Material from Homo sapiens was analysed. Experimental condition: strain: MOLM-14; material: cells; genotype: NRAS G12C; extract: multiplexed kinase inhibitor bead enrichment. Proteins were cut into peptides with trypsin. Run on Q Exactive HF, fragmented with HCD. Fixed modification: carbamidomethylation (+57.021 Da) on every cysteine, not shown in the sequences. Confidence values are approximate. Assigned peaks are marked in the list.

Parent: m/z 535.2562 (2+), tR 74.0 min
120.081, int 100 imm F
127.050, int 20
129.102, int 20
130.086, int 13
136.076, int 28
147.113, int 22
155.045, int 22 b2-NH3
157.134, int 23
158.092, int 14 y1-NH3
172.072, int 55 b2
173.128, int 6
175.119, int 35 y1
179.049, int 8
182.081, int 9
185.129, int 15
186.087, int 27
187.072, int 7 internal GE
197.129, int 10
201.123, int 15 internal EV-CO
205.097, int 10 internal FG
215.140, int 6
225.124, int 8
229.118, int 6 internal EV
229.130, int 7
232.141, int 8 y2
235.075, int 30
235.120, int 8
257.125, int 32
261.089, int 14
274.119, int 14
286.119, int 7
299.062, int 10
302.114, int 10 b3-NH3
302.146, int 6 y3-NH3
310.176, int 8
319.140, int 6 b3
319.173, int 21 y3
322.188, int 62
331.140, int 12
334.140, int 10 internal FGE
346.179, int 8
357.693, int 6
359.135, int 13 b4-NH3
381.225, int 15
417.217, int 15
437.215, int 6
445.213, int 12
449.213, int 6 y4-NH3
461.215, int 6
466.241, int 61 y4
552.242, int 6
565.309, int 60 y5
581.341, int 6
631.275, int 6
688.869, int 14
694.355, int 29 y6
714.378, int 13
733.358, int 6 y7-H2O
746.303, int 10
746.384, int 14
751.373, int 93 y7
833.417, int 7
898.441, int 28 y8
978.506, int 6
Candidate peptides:
1. GNFGEVFSGR (0.99)
PTMs: none; Calculated mass: 1068.4989 Da; Precursor error: -0.9 ppm; Explained intensity: 52%; Bonds covered: 8 of 9; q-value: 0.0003; Taxon: Homo sapiens; Residues the ladder does not order: G1-N2